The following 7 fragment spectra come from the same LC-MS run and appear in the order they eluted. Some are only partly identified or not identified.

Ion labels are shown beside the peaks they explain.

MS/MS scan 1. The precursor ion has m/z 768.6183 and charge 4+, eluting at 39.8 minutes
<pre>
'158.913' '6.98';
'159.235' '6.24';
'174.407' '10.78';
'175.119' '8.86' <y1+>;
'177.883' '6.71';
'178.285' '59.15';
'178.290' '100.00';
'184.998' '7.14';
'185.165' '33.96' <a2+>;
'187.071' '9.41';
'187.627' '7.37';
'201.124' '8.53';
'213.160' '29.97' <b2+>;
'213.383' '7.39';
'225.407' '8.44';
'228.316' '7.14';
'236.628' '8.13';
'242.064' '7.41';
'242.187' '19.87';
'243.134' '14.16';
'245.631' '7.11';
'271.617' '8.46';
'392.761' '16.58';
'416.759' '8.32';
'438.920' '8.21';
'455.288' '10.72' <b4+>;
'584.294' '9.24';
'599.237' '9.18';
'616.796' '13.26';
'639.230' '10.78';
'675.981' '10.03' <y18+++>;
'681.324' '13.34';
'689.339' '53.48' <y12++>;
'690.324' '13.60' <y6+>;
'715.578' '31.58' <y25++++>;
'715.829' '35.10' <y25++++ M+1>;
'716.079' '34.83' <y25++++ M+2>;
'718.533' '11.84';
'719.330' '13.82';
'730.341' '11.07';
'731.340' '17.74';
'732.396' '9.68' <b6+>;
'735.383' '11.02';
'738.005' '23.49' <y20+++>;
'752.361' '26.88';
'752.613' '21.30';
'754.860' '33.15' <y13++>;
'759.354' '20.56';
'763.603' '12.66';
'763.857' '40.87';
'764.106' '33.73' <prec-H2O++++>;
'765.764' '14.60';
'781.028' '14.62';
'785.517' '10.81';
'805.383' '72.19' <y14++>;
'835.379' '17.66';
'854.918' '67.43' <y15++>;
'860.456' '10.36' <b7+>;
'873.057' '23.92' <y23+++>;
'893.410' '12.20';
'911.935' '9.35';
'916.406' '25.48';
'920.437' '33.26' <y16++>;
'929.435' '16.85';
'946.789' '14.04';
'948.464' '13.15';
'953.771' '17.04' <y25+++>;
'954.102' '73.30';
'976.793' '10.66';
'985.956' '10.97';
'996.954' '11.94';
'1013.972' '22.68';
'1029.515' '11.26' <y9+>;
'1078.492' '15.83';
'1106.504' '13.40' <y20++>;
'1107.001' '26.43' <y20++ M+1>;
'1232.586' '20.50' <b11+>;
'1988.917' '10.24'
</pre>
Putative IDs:
1) LVIENYQGEGEMVTMPNHPNKPE(+14.02)MGSR: 80%
2) something else: 20%

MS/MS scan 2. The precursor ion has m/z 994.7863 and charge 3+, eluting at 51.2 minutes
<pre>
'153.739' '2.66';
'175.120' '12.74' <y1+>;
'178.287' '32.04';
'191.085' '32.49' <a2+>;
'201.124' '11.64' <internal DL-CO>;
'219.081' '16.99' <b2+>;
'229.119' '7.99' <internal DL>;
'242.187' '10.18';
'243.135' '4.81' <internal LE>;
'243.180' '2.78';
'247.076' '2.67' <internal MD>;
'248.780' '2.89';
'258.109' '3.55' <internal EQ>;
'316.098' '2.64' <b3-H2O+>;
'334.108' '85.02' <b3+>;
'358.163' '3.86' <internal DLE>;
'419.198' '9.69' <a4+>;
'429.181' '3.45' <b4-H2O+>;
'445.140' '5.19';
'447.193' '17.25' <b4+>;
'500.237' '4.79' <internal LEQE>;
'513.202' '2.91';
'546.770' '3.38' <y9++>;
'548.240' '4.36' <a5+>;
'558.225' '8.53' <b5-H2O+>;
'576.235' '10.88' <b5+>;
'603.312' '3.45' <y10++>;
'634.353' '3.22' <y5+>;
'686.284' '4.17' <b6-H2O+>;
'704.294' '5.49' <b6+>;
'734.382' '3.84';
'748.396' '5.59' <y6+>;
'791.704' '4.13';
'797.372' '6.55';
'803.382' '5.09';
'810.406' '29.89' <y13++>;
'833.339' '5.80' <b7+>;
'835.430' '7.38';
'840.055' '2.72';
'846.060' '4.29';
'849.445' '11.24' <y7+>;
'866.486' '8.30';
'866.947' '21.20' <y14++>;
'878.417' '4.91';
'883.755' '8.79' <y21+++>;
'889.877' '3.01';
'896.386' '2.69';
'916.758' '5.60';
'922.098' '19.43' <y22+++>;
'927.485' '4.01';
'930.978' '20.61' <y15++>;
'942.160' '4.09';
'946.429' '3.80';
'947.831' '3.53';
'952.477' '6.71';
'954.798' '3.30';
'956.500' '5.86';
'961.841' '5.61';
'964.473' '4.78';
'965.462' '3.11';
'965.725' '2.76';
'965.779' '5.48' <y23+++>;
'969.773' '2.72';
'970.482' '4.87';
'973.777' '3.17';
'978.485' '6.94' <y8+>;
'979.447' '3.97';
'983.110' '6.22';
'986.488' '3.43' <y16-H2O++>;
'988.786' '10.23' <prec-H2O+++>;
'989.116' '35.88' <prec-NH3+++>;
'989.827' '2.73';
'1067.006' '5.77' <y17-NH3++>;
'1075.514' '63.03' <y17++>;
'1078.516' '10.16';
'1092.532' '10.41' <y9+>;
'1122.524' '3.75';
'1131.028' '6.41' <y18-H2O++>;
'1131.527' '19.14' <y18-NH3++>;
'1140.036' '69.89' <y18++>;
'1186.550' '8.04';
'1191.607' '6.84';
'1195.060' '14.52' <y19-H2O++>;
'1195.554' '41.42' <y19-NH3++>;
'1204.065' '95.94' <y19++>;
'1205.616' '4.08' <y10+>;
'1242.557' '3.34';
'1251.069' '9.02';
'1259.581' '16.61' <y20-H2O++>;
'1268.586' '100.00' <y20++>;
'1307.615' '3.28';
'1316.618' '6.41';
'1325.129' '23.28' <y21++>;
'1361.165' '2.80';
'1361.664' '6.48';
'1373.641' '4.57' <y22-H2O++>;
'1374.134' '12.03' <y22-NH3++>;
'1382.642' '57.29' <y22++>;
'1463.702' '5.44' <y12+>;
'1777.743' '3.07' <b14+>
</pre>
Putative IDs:
1) SMDLEQEC(+57.02)EQLREELNETNSE(+14.02)TKR: 75%
2) SMDLEQEC(+57.02)EQLREELNETNSETK(+14.02)R: 10%
3) something else: 15%
Too few site-determining ions to place the modification firmly.
Protein match: DNA-directed RNA polymerase subunit beta' (rpoC, P0A8T8)
Taxon: Escherichia coli

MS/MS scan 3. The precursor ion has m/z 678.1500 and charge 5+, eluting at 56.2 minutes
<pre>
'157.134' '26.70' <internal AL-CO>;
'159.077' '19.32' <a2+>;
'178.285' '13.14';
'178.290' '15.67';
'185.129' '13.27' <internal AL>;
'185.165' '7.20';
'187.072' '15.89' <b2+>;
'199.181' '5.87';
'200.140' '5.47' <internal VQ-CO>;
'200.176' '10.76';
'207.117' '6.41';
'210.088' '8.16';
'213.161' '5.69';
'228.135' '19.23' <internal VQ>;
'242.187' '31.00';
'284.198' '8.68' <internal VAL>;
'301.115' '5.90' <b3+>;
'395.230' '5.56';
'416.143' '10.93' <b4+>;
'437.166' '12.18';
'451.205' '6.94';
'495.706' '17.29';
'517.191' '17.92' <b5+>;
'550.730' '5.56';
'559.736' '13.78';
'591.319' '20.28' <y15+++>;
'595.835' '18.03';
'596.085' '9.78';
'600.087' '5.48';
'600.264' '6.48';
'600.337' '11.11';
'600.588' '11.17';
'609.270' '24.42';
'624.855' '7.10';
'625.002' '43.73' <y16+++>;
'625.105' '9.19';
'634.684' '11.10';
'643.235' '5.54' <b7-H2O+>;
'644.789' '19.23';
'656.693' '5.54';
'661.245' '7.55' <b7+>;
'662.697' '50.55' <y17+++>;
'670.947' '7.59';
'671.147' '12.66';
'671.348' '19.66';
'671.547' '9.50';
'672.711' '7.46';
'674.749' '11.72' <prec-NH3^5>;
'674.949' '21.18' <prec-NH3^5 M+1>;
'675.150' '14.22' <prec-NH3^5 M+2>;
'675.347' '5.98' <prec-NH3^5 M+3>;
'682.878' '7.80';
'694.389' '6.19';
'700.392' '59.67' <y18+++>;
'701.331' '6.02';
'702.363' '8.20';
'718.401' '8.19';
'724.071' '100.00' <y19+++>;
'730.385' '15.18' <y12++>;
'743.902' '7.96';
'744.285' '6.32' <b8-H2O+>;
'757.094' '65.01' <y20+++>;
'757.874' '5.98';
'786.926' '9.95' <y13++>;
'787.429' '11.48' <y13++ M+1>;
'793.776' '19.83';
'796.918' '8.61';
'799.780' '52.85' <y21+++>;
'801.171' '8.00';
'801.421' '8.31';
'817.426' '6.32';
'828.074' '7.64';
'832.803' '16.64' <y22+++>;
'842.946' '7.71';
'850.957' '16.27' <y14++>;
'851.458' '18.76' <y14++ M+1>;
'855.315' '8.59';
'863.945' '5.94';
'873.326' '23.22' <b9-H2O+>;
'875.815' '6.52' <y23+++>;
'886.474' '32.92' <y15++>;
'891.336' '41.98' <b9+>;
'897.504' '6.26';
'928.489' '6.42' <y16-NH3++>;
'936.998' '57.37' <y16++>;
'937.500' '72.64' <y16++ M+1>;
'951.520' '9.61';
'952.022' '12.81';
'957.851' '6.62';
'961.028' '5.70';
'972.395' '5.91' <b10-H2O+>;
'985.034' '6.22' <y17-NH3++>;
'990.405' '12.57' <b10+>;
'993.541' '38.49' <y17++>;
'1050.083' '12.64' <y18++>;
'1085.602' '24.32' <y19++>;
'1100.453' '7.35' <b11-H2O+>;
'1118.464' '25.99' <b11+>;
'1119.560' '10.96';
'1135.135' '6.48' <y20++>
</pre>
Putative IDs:
1) DANDTGSTEVQVALLTAQINHLQGHFAE(+14.02)HKK: 65%
2) DANDTGSTEVQVALLTAQINHLQGHFAEHK(+14.02)K: 10%
3) something else: 25%
Too few site-determining ions to place the modification firmly.

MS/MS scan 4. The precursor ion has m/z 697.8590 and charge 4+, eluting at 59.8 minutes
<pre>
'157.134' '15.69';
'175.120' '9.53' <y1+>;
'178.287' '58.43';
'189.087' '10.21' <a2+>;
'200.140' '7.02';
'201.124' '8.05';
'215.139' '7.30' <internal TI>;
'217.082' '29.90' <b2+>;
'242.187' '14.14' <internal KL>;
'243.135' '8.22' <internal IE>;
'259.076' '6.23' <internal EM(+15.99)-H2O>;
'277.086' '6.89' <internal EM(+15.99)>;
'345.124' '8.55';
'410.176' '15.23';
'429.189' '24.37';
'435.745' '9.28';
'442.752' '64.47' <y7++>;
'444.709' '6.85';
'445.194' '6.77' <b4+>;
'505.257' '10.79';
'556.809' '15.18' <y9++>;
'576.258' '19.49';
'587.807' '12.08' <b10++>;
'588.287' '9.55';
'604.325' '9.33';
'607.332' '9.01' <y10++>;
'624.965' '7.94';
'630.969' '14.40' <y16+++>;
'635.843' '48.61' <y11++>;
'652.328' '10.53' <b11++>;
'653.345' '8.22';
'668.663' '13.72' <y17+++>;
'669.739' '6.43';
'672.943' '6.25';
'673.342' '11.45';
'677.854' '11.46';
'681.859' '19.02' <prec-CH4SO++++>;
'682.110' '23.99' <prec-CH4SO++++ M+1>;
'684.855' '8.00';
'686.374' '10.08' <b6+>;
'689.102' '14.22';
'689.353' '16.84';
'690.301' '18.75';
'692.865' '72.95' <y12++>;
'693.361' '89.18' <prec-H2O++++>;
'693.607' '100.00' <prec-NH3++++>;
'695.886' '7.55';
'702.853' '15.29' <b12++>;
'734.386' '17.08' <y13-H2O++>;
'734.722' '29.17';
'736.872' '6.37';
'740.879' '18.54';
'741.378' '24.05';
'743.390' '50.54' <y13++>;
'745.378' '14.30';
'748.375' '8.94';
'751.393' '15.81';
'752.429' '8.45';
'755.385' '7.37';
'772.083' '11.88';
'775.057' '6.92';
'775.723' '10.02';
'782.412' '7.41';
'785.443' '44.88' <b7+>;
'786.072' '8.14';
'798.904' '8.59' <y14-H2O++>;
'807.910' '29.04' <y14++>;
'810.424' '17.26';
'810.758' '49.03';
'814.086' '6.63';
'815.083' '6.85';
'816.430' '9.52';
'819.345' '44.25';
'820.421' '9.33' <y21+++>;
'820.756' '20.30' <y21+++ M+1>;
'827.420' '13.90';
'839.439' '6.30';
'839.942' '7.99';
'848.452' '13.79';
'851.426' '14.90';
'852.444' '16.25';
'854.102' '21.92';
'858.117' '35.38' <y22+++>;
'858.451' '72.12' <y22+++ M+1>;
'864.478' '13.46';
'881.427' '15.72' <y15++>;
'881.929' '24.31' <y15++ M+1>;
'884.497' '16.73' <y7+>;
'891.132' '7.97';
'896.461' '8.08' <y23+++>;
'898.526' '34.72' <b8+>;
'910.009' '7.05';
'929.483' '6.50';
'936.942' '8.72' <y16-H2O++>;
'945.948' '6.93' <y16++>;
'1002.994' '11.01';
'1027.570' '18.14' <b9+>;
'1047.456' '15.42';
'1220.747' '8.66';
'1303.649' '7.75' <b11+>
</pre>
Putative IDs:
1) TDLDKLVIEM(+15.99)ETNGTIDPE(+14.02)EAIRR: 35%
2) TDLDKLVIEM(+15.99)ETNGTIDPEE(+14.02)AIRR: 35%
3) TDLDKLVIEM(+15.99)ETNGTIDPEEAIR(+14.02)R: 20%
4) something else: 10%
Too few site-determining ions to place the modification firmly.
Protein match: DNA-directed RNA polymerase subunit alpha (rpoA, P0A7Z6)
Taxon: Escherichia coli

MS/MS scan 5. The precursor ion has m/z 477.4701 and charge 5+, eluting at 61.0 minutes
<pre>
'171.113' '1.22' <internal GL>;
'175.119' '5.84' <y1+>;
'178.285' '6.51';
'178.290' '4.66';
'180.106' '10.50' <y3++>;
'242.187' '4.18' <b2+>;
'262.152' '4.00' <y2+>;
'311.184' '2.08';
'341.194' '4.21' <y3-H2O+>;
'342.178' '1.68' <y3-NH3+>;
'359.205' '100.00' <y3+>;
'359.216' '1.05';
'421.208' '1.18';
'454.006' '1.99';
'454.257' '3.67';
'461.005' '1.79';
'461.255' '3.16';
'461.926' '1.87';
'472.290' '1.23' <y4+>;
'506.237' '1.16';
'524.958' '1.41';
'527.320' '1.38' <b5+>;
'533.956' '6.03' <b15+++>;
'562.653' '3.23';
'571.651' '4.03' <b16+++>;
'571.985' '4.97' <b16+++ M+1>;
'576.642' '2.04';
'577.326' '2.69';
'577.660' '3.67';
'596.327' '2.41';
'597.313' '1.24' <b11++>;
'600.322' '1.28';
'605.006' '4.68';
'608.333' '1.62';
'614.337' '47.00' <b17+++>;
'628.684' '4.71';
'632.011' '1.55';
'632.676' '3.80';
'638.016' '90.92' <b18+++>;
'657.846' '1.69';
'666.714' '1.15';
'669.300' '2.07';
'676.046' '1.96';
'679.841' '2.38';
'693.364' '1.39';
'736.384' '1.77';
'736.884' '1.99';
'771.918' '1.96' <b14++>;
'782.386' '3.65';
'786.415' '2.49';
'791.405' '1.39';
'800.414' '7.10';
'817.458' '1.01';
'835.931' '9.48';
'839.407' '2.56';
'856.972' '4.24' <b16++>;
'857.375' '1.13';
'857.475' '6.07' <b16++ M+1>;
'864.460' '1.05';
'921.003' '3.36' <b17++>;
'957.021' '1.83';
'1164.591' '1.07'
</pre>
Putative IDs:
1) LKGLDASIE(+14.02)HDIVHGLQALPSR: 50%
2) LKGLDASIEHD(+14.02)IVHGLQALPSR: 20%
3) something else: 30%
Too few site-determining ions to place the modification firmly.

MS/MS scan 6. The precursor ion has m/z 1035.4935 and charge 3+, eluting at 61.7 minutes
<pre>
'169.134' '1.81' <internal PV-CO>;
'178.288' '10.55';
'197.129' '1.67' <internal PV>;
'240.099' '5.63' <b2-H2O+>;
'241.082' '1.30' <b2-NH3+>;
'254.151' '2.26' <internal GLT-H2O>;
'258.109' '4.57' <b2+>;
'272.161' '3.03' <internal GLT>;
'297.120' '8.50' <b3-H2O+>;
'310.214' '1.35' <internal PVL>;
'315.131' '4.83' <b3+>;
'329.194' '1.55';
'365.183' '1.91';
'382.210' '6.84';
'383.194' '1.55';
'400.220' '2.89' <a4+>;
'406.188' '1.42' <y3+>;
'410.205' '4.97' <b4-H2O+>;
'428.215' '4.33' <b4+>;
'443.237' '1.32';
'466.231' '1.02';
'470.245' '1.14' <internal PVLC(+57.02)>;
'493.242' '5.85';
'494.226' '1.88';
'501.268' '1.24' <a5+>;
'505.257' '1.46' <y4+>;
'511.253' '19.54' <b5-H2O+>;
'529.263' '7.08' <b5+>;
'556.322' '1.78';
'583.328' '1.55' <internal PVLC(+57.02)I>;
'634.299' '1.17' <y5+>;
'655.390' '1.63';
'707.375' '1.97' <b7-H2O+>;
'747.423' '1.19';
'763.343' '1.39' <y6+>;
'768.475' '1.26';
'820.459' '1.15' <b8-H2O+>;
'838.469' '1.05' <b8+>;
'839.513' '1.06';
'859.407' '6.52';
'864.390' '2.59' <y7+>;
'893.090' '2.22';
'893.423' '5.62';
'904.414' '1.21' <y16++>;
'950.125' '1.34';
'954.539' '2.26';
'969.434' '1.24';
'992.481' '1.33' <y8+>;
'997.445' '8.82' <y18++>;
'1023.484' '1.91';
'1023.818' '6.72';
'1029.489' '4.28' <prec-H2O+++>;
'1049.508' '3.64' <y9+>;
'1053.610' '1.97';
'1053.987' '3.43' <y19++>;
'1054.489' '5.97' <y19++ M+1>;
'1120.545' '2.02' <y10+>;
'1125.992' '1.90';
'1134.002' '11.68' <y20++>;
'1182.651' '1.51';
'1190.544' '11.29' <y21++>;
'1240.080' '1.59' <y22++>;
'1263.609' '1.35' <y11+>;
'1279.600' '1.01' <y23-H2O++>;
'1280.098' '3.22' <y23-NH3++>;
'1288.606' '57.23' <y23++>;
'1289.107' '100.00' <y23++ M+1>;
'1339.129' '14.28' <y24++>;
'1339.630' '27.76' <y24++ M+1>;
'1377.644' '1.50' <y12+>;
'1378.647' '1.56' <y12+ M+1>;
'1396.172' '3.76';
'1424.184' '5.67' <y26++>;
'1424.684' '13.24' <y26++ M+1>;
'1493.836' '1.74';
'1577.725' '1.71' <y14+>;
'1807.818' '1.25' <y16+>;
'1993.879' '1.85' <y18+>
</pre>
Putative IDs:
1) EQGLTPVLC(+57.02)IGETEAENE(+14.02)AGKTEEVC(+57.02)AR: 90%
Mods: carbamidomethylation on C9, methylation on E18 and carbamidomethylation on C26
Molecular formula: C127H210N36O50S2
Protein match: Triosephosphate isomerase (tpiA, P0A860)
Taxon: Escherichia coli

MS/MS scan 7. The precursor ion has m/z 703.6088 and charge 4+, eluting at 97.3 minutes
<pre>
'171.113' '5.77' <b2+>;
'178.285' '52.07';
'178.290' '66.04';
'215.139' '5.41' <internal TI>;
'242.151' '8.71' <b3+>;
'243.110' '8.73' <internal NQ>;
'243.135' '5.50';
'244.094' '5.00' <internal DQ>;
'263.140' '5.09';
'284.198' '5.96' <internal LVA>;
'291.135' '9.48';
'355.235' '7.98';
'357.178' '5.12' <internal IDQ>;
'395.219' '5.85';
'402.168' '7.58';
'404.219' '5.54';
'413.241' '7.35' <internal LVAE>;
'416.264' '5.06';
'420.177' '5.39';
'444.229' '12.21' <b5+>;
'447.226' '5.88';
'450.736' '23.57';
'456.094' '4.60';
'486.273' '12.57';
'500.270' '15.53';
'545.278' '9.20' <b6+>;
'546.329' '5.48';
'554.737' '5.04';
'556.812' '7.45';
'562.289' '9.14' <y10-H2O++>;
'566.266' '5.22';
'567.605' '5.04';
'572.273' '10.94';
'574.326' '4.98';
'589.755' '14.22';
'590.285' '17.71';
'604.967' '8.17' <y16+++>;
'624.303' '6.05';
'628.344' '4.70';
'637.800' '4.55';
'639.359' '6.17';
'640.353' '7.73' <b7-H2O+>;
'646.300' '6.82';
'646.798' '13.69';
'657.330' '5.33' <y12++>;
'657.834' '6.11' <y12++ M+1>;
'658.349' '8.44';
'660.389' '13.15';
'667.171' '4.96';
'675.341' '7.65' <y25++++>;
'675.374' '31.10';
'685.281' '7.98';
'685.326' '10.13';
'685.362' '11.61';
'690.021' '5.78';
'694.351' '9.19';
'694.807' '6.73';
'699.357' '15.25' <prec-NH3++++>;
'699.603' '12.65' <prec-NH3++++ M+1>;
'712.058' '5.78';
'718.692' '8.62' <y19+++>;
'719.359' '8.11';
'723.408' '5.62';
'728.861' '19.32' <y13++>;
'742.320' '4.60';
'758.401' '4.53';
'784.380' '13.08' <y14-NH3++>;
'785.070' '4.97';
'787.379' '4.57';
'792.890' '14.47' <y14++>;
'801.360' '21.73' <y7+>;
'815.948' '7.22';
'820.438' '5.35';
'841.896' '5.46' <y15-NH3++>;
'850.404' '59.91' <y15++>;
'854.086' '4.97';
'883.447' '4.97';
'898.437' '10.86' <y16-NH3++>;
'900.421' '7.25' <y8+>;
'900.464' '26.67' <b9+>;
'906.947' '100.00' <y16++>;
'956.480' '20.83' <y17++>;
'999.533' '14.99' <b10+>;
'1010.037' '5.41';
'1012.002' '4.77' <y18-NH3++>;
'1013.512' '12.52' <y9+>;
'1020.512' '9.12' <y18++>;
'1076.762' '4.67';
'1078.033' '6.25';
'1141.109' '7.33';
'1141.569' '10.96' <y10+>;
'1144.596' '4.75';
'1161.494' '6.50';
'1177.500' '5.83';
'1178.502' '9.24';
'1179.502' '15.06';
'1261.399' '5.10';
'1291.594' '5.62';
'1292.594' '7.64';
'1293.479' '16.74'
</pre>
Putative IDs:
1) LGAMATINQVIDQE(+14.02)TAQLVAEEMGHK: 90%
Mods: methylation on E14
Molecular formula: C119H199N33O41S2
Protein match: Translation initiation factor IF-2 (infB, P0A706)
Taxon: Escherichia coli

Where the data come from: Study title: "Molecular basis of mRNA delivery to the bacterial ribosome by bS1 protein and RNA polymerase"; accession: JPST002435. Sample source (organism): Escherichia coli. Sample conditions: fraction: peptide SEC fraction 7. Proteolytic enzyme: trypsin. Instrument used: Orbitrap Fusion Lumos. Fragmentation used: HCD.